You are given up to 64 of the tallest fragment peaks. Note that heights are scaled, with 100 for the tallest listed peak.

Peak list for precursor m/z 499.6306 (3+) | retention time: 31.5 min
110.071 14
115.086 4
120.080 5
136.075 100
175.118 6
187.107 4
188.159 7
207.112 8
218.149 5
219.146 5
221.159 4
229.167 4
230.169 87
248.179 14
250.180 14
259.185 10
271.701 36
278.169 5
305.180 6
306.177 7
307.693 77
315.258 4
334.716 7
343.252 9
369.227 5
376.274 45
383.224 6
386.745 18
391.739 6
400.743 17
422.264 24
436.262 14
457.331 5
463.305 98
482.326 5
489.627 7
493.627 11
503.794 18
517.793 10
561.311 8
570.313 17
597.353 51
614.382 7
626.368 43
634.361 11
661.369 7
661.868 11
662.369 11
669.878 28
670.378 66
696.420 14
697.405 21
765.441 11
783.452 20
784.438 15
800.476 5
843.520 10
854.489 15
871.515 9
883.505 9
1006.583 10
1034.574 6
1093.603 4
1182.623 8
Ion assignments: y1 376.274; y2 463.305; y3 626.368; y4 697.405; y5 784.438; y6 883.505; b1 343.252; b2²⁺ 250.180; b3 614.382; b3²⁺ 307.693; b5 800.476; b5²⁺ 400.743; b6 871.515; b6²⁺ 436.262; b7 1034.574; b7²⁺ 517.793; b8²⁺ 561.311; b2-NH3 482.326; b3-NH3 597.353; b4-NH3 696.420; b5-NH3 783.452; b5-H2O²⁺ 391.739; b6-NH3 854.489; a1 315.258; a6 843.520; a7 1006.583; p-H2O³⁺ 493.627; VS internal 187.107; immonium Y 136.075; intact tag 230.169
First choice: [+229.1629]-LRDVSAYSK[+229.1629]
ID confidence: 0.99
PTMs: a TMT 6/10/11-plex tag on the N-terminus and a TMT 6/10/11-plex tag on K9
Molecular formula: C61[13C]8H115N15[15N]2O19
Calculated mass: 1495.8764 Da
Cleavages seen: 8 of 8
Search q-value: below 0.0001
Source protein: Plectin (Plec, Q9QXS1)
Measured neutral mass: 1495.870 Da

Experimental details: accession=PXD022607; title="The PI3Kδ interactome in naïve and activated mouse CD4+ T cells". Species of origin: Mus musculus. Experimental condition: material: CD4+ T cell blasts; extract: streptavidin affinity purification; mixed: p110δ-AviTag vs control pull-down, unstimulated vs TCR-stimulated. Enzyme used for proteolysis: trypsin. Note that the data were acquired on Q Exactive Plus with HCD fragmentation.